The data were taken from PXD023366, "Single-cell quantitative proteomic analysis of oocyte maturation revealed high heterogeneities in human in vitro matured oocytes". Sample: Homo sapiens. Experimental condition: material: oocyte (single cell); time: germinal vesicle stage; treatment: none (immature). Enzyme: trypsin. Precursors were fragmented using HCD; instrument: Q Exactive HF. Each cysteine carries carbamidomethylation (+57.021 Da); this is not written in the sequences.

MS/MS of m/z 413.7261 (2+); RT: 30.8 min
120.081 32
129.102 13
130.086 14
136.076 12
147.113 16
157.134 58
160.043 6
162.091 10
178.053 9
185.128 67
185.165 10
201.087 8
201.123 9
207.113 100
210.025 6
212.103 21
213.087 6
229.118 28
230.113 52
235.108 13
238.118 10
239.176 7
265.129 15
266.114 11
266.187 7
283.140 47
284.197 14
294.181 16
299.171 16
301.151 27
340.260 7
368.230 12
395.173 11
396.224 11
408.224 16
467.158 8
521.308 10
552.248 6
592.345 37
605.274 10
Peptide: SFAINFK
P(correct): 99%
Also possible: -
Precursor mass error: -1.0 ppm; Matched intensity: 36%; Observed mass: 825.438 Da; Order taken from the database: S1-F2
Fragment annotation:
147.113 y1
294.181 y2
408.224 y3
521.308 y4
592.345 y5
235.108 b2
129.102 y1-H2O
130.086 y1-NH3
207.113 a2
299.171 internal AIN
120.081 imm(F)